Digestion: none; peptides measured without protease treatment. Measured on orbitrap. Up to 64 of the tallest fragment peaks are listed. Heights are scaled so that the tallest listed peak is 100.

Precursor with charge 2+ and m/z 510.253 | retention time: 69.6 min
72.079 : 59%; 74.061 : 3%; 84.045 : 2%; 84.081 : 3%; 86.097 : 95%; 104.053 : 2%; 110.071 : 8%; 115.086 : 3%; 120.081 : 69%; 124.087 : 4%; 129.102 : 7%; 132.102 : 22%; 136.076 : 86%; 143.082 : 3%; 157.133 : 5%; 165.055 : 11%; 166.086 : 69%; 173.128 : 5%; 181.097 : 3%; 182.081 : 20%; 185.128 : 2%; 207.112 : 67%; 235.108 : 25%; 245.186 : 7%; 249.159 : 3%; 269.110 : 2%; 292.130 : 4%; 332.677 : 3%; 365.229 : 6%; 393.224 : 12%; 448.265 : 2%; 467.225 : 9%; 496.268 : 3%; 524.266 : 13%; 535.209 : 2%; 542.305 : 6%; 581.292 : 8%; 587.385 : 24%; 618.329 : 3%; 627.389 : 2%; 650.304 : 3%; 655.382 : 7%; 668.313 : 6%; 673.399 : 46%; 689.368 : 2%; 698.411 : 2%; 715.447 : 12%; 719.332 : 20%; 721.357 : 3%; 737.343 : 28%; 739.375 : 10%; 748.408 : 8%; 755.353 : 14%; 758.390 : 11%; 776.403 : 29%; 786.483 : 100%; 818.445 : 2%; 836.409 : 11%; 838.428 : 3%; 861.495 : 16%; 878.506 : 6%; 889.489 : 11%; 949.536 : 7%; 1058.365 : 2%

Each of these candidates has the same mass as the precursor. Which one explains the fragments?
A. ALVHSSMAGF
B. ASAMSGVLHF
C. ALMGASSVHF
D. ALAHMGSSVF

Answer: D

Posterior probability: 99%
Peak annotations: y(1) = 166.086; b(2) = 185.128; b(4) = 393.224; b(5) = 524.266; b(6) = 581.292; b(7) = 668.313; b(8) = 755.353; b(7)-18 = 650.304; b(8)-18 = 737.343; b(9)-18 = 836.409; a(2) = 157.133; a(4) = 365.229; a(5) = 496.268; imm V = 72.079; imm L/I = 86.097; imm M = 104.053; imm H = 110.071; imm F = 120.081